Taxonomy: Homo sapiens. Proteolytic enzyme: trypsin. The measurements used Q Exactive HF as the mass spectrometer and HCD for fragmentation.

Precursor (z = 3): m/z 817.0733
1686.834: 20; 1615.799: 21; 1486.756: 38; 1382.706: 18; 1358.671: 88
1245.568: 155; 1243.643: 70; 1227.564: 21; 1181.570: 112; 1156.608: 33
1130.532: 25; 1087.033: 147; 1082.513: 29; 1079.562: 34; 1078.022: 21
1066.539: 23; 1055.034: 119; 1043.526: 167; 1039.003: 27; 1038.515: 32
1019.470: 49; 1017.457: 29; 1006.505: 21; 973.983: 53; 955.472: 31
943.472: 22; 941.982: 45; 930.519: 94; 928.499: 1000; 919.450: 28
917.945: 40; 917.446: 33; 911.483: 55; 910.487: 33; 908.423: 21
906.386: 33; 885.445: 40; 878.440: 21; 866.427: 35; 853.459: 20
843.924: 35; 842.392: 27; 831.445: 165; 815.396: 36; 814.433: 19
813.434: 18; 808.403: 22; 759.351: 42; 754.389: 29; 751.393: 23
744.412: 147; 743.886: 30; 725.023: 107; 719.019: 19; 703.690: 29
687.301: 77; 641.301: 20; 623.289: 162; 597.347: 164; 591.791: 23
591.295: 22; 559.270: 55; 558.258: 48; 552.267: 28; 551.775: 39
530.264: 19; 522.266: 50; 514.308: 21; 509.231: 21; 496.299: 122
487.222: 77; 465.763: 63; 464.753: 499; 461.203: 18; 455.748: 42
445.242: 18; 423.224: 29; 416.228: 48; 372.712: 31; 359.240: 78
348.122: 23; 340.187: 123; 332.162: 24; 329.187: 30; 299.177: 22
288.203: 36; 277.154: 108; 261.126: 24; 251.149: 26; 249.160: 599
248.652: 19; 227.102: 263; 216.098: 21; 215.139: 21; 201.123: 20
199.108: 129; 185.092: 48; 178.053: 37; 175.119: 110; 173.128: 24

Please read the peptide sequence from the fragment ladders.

Precursor neutral mass is 2448.198 Da (m/z 817.0733, charge state 3+).

Here is the y series, read from the C-terminus and starting from water plus a proton (19.018):
y1 175.119: +156.101 = R
y2 288.203: +113.084 = L/I
y3 359.240: +71.037 = A
y4 496.299: +137.059 = H
y5 597.347: +101.048 = T
y6 744.412: +147.065 = F
y7 831.445: +87.033 = S
y8 928.499: +97.054 = P
y9 1043.526: +115.027 = D
y10 1156.608: +113.082 = L/I
y11 1243.643: +87.035 = S
y12 1358.671: +115.028 = D
y13 1486.756: +128.085 = K
y14 1615.799: +129.043 = E
y15 1686.834: +71.035 = A
Last y -> MH+ (whole peptide): 762.37 = an unread stretch

These steps get as far as [762.37 Da]AEKDSLDPSFTHALR, leaving the gaps open. Any L could be I.

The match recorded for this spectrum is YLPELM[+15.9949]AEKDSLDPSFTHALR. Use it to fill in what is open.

- YLPELM[+15.9949]: calculated 762.362, observed 762.37
Peptide mass: 2448.200 Da (calculated).

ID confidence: 99%
Fragment matches:
173.128	internal SL-CO
175.119	y1
185.092	internal PS
199.108	internal PE-CO
201.123	internal SL
227.102	internal PE
248.652	y4^2+
249.160	a2
261.126	internal LM[+15.9949]
277.154	b2
288.203	y2
299.177	y5^2+
332.162	internal LM[+15.9949]A
340.187	internal LPE
348.122	internal M[+15.9949]AE
359.240	y3
372.712	y6^2+
416.228	y7^2+
455.748	y8-H2O^2+
461.203	internal ELM[+15.9949]A
464.753	y8^2+
487.222	internal PELM[+15.9949]
496.299	y4
522.266	y9^2+
558.258	internal PELM[+15.9949]A
597.347	y5
641.301	internal PSFTHA
687.301	internal PELM[+15.9949]AE
725.023	y19^3+
743.886	y13^2+
744.412	y6
808.403	y14^2+
813.434	y7-H2O
814.433	y7-H2O isotope
831.445	y7
843.924	y15^2+
885.445	y16-CH4SO^2+
910.487	y8-H2O
917.446	y16^2+
917.945	y16^2+ isotope
928.499	y8
941.982	y17-CH4SO^2+
973.983	y17^2+
1006.505	y18-CH4SO^2+
1038.515	y18^2+
1043.526	y9
1055.034	y19-CH4SO^2+
1078.022	y19-H2O^2+
1087.033	y19^2+
1156.608	y10
1243.643	y11
1358.671	y12
1486.756	y13
1615.799	y14
1686.834	y15